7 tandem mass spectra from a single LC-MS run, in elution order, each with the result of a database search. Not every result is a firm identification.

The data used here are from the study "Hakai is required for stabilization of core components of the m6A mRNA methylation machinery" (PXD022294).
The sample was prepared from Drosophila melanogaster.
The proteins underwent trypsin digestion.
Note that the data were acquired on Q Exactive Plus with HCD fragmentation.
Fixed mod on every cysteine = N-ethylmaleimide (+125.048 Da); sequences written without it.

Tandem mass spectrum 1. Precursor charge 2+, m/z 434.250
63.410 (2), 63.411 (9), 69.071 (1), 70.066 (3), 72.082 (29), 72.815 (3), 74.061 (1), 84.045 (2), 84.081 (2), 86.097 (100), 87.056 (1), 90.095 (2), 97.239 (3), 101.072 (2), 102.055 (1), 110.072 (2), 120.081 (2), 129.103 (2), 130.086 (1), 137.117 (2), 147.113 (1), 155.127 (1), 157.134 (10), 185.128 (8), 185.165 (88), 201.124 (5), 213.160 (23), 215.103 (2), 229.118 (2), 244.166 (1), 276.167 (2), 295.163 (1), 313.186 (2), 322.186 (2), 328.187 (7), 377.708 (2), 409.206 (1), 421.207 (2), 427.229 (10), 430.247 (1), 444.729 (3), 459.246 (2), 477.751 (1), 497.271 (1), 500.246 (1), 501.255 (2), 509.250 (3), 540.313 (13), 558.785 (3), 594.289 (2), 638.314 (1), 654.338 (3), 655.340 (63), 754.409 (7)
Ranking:
1. LVDINQR(+10.01) - high, 99%
Molecular formula: C30[13C]6H64N8[15N]4O12; Share of listed intensity explained: 82%; Observed mass: 866.485 Da
Annotation: y1 +R(+10.01) at 185.128; y2 +Q at 313.186; y3 +N at 427.229; y4 +I at 540.313; y5 +D at 655.340; y6 +V at 754.409; y6^2 at 377.708; b2 +LV at 213.160; b3 +D at 328.187; y5-NH3 at 638.314; a2 at 185.165; int(DI-CO) at 201.124; int(VD) at 215.103; int(DI) at 229.118; imm(V) at 72.082; imm(Q-NH3) at 84.045; imm(L/I) at 86.097; imm(N) at 87.056; imm(Q) at 101.072

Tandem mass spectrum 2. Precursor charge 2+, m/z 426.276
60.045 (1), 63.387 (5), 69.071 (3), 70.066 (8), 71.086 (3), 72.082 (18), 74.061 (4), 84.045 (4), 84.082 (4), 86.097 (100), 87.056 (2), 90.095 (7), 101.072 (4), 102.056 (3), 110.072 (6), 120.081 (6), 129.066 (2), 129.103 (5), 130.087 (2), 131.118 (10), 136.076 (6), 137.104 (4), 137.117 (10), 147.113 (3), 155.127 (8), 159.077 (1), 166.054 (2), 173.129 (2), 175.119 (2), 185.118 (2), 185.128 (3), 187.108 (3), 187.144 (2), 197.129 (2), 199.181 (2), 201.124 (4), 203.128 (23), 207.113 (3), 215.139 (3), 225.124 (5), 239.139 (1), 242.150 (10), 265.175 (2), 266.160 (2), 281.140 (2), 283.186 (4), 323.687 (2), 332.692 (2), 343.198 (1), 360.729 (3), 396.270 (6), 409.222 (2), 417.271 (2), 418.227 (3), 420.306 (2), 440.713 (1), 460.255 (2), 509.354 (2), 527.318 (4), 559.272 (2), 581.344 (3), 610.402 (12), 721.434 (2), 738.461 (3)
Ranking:
1. IQTIIQK(+8.01) - high, 99%
Molecular formula: C32[13C]6H70N8[15N]2O11; Share of listed intensity explained: 53%; Observed mass: 850.537 Da
Annotation: y1 +K(+8.01) at 155.127; y2 +Q at 283.186; y3 +I at 396.270; y4 +I at 509.354; y5 +T at 610.402; y6 +Q at 738.461; b2 +IQ at 242.150; b3 +T at 343.198; y1-H2O at 137.117; y2-H2O at 265.175; y2-NH3 at 266.160; y6-NH3 at 721.434; y6-H2O^2 at 360.729; b2-NH3 at 225.124; prec-H2O^2 at 417.271; int(TI-CO) at 187.144; int(TI-H2O) at 197.129; int(TI) at 215.139; imm(T) at 74.061; imm(Q-NH3) at 84.045; imm(L/I) at 86.097; imm(Q) at 101.072

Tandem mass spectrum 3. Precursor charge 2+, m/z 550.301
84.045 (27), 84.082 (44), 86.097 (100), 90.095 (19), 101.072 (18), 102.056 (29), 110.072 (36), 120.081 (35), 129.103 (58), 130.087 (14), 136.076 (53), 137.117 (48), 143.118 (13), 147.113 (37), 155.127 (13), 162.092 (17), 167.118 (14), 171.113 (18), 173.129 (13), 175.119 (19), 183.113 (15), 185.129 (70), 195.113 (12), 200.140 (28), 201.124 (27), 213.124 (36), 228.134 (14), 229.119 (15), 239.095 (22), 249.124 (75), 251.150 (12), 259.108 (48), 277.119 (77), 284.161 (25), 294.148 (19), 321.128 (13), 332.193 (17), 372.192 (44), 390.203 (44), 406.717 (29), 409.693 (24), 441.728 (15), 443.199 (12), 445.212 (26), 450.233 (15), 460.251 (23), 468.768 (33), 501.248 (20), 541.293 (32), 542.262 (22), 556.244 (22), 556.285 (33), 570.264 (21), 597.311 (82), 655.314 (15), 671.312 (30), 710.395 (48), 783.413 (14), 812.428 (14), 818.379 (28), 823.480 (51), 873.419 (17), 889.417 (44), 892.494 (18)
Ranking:
1. (+26.02)-YSLIHQNAK - fairly high, 85%
Share of listed intensity explained: 54%; Observed mass: 1098.587 Da
Annotation: y1 +K at 147.113; y3 +NA at 332.193; y4 +Q at 460.251; y5 +H at 597.311; y6 +I at 710.395; y7 +L at 823.480; b2 +(+26.02)-YS at 277.119; b3 +L at 390.203; b7^2 at 441.728; y1-H2O at 129.103; y1-NH3 at 130.087; y2-H2O at 200.140; y2-NH3 at 201.124; y8-H2O at 892.494; b2-H2O at 259.108; b3-H2O at 372.192; a1 at 162.092; a2 at 249.124; prec-H2O^2 at 541.293; int(IH) at 251.150; imm(Q-NH3) at 84.045; imm(K-NH3) at 84.082; imm(L/I) at 86.097; imm(Q) at 101.072; imm(H) at 110.072; imm(Y) at 136.076

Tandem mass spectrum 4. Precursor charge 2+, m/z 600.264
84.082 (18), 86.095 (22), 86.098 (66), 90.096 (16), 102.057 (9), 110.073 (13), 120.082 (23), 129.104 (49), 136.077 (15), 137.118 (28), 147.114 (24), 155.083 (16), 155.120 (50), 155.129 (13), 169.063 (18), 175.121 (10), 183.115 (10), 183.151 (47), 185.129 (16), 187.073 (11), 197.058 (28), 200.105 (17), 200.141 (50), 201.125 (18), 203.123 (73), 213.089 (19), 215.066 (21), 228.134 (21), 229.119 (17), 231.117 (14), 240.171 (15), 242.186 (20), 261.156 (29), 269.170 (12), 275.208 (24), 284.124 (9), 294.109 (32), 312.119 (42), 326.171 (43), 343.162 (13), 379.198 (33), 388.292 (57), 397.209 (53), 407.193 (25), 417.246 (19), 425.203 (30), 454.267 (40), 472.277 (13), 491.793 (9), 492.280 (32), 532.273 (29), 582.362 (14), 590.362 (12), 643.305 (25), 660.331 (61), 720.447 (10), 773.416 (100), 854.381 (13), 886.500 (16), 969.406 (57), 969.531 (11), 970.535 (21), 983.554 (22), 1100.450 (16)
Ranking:
1. VMDCEDLNK(+8.01) - medium, 80%
Observed mass: 1198.513 Da
Annotation: y1 +K(+8.01) at 155.129; y2 +N at 269.170; y6 at 854.381; y7 +D at 969.406; y8 +M at 1100.450; b2 +VM at 231.117; y1-H2O at 137.118; a2 at 203.123; imm(L/I) at 86.095; imm(E) at 102.057

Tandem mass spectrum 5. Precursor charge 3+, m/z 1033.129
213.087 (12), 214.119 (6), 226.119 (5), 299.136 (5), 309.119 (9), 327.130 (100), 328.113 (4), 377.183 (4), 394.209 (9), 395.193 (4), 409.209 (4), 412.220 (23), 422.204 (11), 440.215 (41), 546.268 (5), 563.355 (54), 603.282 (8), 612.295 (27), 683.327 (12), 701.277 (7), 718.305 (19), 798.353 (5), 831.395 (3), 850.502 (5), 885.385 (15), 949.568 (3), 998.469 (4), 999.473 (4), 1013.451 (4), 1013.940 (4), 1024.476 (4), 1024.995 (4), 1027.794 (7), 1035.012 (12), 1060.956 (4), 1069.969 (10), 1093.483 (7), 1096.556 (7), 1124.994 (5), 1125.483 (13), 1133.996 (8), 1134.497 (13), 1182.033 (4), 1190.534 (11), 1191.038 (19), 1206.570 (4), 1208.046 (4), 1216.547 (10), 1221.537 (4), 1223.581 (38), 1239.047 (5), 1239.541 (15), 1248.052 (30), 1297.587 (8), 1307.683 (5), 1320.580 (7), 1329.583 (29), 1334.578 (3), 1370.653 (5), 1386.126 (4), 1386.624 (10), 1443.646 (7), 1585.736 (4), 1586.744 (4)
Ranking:
1. (+26.02)-EGNLYDIQNM(+15.99)YENTFPQISDHHFDK - fairly high, 90%
Share of listed intensity explained: 76%; Observed mass: 3096.365 Da
Annotation: y3 +FDK at 409.209; y4 +H at 546.268; y5 +H at 683.327; y6 +D at 798.353; y7 +S at 885.385; y8 +I at 998.469; y10 +PQ at 1223.581; y10^2 at 612.295; y11 +F at 1370.653; y13 +NT at 1585.736; y17^2 at 1069.969; y18^2 +Q at 1133.996; y19^2 +I at 1190.534; y20^2 +D at 1248.052; y21^2 +Y at 1329.583; y22^2 +L at 1386.126; b2 +(+26.02)-EG at 213.087; b3 +N at 327.130; b4 +L at 440.215; b5 +Y at 603.282; b6 +D at 718.305; b7 +I at 831.395; y17-H2O^2 at 1060.956; y18-H2O^2 at 1124.994; y18-NH3^2 at 1125.483; y19-NH3^2 at 1182.033; y20-H2O^2 at 1239.047; y20-NH3^2 at 1239.541; y21-CH4SO^2 at 1297.587; y21-H2O^2 at 1320.580; b3-H2O at 309.119; b4-H2O at 422.204; b6-NH3 at 701.277; a3 at 299.136; a4 at 412.220; int(PQ) at 226.119; y8 13C at 999.473; y18^2 13C at 1134.497; y19^2 13C at 1191.038; y22^2 13C at 1386.624; y13 13C at 1586.744

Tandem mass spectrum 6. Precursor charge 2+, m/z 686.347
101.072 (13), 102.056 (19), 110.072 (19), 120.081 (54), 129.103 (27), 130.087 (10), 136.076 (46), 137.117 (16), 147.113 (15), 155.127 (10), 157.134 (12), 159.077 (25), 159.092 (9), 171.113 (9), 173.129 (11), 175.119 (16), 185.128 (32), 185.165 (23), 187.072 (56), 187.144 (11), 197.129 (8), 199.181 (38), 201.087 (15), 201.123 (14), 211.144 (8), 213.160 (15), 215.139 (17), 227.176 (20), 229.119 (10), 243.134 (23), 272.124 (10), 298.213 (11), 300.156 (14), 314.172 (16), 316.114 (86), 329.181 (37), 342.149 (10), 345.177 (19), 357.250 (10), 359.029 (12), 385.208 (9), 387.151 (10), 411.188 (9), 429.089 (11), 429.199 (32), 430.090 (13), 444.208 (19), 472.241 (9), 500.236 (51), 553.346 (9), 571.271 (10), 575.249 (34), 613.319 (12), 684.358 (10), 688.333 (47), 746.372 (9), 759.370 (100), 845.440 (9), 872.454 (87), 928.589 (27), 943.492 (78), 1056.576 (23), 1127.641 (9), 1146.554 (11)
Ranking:
1. DAELAIALMDGSR(+10.01) - high, 99%
Molecular formula: C50[13C]6H96N12[15N]4O21S; Share of listed intensity explained: 58%; Observed mass: 1370.679 Da
Annotation: y1 +R(+10.01) at 185.128; y3 +GS at 329.181; y4 +D at 444.208; y5 +M at 575.249; y6 +L at 688.333; y7 +A at 759.370; y8 +I at 872.454; y9 +A at 943.492; y10 +L at 1056.576; b2 +DA at 187.072; b3 +E at 316.114; b4 +L at 429.199; b5 +A at 500.236; b6 +I at 613.319; b7 +A at 684.358; b4-H2O at 411.188; a2 at 159.077; a5 at 472.241; int(AE) at 201.087; int(EL-CO) at 215.139; int(EL) at 243.134; int(LAI) at 298.213; int(AEL) at 314.172; int(AELA) at 385.208; imm(E) at 102.056

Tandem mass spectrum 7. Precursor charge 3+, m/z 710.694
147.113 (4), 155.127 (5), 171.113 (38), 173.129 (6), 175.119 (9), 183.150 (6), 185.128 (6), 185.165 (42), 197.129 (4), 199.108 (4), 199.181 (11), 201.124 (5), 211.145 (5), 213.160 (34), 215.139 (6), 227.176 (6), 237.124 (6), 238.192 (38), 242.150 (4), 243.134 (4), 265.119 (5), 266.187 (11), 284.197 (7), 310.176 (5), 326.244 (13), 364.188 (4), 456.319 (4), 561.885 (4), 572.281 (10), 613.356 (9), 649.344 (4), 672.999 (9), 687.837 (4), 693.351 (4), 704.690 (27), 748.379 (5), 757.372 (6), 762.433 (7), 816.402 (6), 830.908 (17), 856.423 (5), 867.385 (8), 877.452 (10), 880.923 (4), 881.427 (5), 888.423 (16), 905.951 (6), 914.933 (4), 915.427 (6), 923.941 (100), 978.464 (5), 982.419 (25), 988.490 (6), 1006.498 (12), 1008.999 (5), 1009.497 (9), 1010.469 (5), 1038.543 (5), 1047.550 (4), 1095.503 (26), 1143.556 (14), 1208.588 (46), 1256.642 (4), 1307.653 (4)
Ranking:
1. (+42.01)-IKADFEQLHEDLQQAFR - medium, 75%
2. IK(+42.01)ADFEQLHEDLQQAFR - very low, 10%
The site of the modification is ambiguous.
Observed mass: 2129.060 Da
Annotation (first sequence): y1 +R at 175.119; y5 at 649.344; y6 +L at 762.433; y7 +D at 877.452; y8 +E at 1006.498; y9 +H at 1143.556; y9^2 at 572.281; y10 +L at 1256.642; y12^2 +EQ at 757.372; y13^2 +F at 830.908; y14^2 +D at 888.423; y15^2 +A at 923.941; b2 +(+42.01)-IK at 284.197; y8-H2O at 988.490; y15-H2O^2 at 914.933; y15-NH3^2 at 915.427; b2-H2O at 266.187; b7-H2O at 856.423; prec-H2O^3 at 704.690